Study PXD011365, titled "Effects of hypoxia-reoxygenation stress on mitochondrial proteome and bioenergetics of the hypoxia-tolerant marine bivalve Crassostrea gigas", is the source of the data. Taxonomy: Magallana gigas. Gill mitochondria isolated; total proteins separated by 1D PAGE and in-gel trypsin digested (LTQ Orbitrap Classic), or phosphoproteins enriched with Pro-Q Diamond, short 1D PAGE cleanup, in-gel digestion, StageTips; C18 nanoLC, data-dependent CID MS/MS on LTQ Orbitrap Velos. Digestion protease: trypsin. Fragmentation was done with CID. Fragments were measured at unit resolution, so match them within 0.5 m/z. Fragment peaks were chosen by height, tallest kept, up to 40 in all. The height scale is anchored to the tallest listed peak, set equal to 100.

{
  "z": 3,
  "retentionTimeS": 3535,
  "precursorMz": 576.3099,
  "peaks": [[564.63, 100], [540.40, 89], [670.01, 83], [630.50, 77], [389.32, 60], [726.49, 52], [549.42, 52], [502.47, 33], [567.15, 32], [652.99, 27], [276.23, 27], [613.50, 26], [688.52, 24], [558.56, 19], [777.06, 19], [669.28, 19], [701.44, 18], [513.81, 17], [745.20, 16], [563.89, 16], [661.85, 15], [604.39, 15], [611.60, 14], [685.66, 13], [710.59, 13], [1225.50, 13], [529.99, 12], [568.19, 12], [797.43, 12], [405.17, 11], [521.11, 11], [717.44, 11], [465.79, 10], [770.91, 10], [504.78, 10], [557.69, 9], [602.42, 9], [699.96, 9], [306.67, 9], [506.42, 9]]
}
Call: YGLATYQQTAQILTR, probability 0.99
Modified residues: none | Chemical formula: C77H123N21O24 | Calculated mass: 1725.9050 Da | Precursor mass error: +1.7 ppm | Matched intensity: 75% | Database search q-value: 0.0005 | Protein match: Transglutaminase-like domain-containing protein (A0A8W8ILL9) | Location: 991-1005 | Protein's organism: Magallana gigas | Measured neutral mass: 1725.908 Da
Marked peaks: y2 276.23 | y3 389.32 | y4 502.47 | y5 630.50 | y6 701.44 | y8++ 465.79 | y9++ 529.99 | y10++ 611.60 | y11++ 661.85 | b4 405.17 | b5 506.42 | b6 669.28 | b7 797.43 | b9++ 513.81 | b10++ 549.42 | b11 1225.50 | b12++ 670.01 | b13++ 726.49 | b14++ 777.06 | y10-H2O++ 602.42 | y11-H2O++ 652.99 | y12-H2O++ 688.52 | y13-H2O++ 745.20 | b9-H2O++ 504.78 | b10-H2O++ 540.40 | b11-H2O++ 604.39 | b13-H2O++ 717.44 | b11++ or y5-NH3 613.50